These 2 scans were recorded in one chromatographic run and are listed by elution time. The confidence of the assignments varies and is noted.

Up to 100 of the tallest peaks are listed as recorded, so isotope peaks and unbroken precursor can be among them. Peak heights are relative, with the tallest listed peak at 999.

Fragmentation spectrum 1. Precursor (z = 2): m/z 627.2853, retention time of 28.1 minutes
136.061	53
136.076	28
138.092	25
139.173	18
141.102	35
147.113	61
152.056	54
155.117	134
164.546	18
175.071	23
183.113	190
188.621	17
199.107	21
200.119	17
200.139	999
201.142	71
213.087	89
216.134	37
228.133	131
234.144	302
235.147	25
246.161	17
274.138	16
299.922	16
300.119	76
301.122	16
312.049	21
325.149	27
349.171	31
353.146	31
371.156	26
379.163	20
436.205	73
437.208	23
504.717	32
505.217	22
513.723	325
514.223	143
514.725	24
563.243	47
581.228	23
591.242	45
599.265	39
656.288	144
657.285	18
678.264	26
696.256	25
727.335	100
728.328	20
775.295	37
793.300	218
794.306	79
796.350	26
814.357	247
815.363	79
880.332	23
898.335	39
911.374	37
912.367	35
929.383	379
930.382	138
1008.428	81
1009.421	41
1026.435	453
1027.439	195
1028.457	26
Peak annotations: no assignments
Leading candidate: not identified

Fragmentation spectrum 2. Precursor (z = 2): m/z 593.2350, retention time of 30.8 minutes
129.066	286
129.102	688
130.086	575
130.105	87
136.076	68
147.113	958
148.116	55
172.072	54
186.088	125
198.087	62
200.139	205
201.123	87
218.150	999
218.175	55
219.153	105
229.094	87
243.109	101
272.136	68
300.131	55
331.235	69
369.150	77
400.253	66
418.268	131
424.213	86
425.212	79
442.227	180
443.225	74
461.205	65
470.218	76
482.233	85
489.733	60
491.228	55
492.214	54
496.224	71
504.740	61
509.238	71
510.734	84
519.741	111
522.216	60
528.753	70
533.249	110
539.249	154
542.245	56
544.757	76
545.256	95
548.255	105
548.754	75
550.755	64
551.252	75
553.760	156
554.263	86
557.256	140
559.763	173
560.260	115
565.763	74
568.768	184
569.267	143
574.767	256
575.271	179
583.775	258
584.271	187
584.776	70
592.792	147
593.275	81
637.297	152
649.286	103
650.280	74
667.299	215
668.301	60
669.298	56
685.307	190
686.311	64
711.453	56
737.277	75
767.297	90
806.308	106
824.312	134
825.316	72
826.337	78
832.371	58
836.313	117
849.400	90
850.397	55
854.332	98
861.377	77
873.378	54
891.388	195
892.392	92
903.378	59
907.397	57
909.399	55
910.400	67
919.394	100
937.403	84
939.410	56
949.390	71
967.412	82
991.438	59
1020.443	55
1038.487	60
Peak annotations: no assignments
Leading candidate: no peptide assigned

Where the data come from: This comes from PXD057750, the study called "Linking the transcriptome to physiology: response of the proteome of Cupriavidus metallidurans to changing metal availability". Taxon: Cupriavidus metallidurans CH34. Ultrasonication, ultracentrifugation into soluble and membrane fractions, SP3 digestion with trypsin/Lys-C, C18 cleanup; 180 min nanoLC gradient, Orbitrap Exploris 480 with FAIMS, label-free. Recorded for this sample: medium: Tris-buffered mineral salt medium with sodium gluconate. Digestion of the proteins employed trypsin. Instrument: Orbitrap Exploris 480, HCD.